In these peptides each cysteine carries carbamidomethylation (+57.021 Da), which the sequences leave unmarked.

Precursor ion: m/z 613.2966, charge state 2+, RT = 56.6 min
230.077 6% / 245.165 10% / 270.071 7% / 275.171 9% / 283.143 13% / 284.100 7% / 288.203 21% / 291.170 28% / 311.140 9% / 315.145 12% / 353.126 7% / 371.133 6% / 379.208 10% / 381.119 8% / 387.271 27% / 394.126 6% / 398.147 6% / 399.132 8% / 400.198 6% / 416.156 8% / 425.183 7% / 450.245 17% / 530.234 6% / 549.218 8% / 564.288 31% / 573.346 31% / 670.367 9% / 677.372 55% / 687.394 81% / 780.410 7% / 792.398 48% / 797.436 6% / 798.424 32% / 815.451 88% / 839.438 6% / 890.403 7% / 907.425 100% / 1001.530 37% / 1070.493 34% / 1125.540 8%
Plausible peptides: {"(+42.01)-LYDDLNAGFR": 0.85}
Chemical formula: C55H80N14O18
Monoisotopic mass: 1224.5775 Da
Mass error: +0.9 ppm
Bonds covered: 7 of 9
Residues the ladder does not order: G8-R10
Assignments:
| m/z | ion |
|---|---|
| 907.425 | y8 |
| 677.372 | y6 |
| 792.398 | y7 |
| 1070.493 | y9 |
| 564.288 | y5 |
| 291.170 | a2 |
| 450.245 | y4 |
| 379.208 | y3 |
| 549.218 | b4 |
| 890.403 | y8-NH3 |
| 394.126 | int. YDD |

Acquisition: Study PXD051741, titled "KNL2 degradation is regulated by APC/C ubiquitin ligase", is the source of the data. The sample was sourced from Arabidopsis thaliana. Recorded for this sample: extract: IgG bead affinity purification, in-gel tryptic digest. Enzyme: trypsin. The mass spectrometer was maXis.